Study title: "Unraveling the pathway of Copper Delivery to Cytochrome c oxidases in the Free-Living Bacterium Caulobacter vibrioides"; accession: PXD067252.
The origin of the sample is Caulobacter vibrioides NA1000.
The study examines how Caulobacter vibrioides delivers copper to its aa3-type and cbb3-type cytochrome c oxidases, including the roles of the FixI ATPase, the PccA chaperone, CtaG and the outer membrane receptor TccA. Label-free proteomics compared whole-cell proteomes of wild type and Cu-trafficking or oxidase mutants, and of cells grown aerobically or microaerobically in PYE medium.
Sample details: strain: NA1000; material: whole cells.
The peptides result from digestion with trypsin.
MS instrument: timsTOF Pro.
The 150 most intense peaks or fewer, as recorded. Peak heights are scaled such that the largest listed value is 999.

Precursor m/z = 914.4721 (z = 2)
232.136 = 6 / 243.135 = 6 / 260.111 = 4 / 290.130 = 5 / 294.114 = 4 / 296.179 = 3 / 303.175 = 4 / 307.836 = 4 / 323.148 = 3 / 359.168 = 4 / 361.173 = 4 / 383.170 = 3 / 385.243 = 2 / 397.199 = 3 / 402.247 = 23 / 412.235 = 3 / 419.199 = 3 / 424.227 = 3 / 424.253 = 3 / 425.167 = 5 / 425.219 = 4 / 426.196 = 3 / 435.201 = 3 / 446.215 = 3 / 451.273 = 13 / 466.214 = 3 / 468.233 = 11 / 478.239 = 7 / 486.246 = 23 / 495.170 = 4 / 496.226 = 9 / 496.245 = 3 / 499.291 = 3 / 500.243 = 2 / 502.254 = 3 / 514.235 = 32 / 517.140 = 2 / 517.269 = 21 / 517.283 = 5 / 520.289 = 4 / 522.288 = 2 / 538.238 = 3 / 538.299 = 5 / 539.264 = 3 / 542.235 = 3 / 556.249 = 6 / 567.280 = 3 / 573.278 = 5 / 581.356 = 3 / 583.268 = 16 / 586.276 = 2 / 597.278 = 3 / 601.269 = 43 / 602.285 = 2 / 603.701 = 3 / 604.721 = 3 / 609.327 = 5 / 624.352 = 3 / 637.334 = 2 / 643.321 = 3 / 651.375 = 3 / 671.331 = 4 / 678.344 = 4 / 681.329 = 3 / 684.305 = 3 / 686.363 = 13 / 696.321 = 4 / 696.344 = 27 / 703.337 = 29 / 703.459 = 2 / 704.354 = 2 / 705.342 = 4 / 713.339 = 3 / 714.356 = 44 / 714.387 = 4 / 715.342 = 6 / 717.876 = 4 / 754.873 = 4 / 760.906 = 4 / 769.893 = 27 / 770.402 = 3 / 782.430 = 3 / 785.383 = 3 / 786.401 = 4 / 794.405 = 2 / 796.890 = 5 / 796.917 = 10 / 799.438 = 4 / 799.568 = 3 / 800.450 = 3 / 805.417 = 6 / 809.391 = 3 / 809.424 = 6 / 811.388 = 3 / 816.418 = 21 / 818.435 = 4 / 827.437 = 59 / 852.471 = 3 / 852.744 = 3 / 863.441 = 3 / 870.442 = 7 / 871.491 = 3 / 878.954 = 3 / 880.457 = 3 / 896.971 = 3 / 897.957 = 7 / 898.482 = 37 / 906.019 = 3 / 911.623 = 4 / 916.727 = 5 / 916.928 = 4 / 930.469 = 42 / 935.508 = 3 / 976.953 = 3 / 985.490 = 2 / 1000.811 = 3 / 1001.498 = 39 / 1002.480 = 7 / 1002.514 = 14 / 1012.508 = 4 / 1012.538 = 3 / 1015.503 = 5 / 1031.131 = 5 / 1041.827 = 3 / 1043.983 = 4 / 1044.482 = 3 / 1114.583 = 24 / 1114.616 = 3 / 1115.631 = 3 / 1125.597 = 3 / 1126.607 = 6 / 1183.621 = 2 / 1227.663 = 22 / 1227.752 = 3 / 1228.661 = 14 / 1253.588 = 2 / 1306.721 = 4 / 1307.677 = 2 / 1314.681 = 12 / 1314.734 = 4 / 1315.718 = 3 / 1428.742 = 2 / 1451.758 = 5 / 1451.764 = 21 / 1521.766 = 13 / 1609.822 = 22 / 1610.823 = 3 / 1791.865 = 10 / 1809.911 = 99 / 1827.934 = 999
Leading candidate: AFASHSLLANIGEDVAGR
How sure: 99%
Modifications: none | Chemical formula: C79H126N24O26 | Theoretical neutral mass: 1826.9275 Da | Error: +1.2 ppm | Share of listed intensity explained: 78% | Backbone bonds with an ion: 15 of 17 | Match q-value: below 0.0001 | Observed mass: 1826.930 Da | Stretches of unproven order: G12-E13, G17-R18
Fragment assignments:
1827.934 → precursor
827.437 → b8
714.356 → b7
601.269 → b6
930.469 → y9
1001.498 → y10
898.482 → b9
514.235 → b5
703.337 → y7
769.893 → y15(2+)
696.344 → b7-H2O
1114.583 → y11
402.247 → y4
486.246 → a5
1227.663 → y12
1609.822 → y16
816.418 → y8
1451.764 → y14
517.269 → y5
583.268 → b6-H2O
1228.661 → y12+i
1521.766 → y15-NH3
686.363 → a7
1314.681 → y13
796.917 → y16-NH3(2+)
496.226 → b5-H2O
870.442 → y17-NH3(2+)
232.136 → y2
805.417 → y16(2+)
809.424 → b8-H2O
573.278 → a6
799.438 → a8
754.873 → b15-NH3(2+)
303.175 → y3
717.876 → y14-NH3(2+)
359.168 → b4-H2O
760.906 → y15-H2O(2+)
705.342 → b14-NH3(2+)
1012.508 → b10
880.457 → b9-H2O
770.402 → y15(2+)+i
1125.597 → b11
878.954 → y17(2+)
1610.823 → y16+i
500.243 → y5-NH3
385.243 → internal SLLA